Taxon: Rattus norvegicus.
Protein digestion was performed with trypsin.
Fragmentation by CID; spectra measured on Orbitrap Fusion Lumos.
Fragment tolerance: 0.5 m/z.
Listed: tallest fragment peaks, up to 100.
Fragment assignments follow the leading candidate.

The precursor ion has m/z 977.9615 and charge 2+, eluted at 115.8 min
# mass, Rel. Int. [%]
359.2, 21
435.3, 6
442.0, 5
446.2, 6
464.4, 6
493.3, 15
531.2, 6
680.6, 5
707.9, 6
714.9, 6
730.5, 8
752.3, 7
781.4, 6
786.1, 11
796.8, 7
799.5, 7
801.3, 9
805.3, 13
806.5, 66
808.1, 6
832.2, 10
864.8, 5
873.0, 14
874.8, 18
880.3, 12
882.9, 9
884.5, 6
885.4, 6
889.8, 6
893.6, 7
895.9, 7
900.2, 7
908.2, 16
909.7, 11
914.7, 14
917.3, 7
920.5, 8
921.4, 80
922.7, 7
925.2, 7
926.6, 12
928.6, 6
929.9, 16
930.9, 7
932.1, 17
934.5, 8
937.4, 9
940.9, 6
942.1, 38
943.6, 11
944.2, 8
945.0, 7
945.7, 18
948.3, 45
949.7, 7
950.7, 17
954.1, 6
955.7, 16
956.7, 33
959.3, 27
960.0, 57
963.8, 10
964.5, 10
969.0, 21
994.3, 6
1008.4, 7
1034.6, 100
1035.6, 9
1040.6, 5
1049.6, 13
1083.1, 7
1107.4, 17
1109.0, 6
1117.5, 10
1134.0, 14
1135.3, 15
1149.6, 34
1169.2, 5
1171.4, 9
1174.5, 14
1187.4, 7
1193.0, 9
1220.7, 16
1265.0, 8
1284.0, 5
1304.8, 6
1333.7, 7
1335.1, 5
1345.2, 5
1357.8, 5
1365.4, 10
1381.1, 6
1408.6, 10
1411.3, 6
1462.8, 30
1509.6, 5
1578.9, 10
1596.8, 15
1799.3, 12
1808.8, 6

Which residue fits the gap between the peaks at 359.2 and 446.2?
The residue mass of serine (S) is 87.0, which matches the gap of 87.0.

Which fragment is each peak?
493.3 y4, 1034.6 y9, 1149.6 y10 +D, 1408.6 y13 +SGD, 1509.6 y14 +T, 1596.8 y15 +S, 359.2 b1 +(+229.16)-E, 446.2 b2 +S, 806.5 b6, 921.4 b7 +D, 1008.4 b8 +S, 1107.4 b9 +V, 1220.7 b10 +L, 1333.7 b11 +I, 1462.8 b12 +E, 893.6 a7, 969.0 prec-H2O++, 1035.6 y9 isotope

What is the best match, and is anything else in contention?
(+229.16)-ESTSGDDSVLIEC(+57.02)SAR
How sure: secure, 99%

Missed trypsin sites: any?
Zero.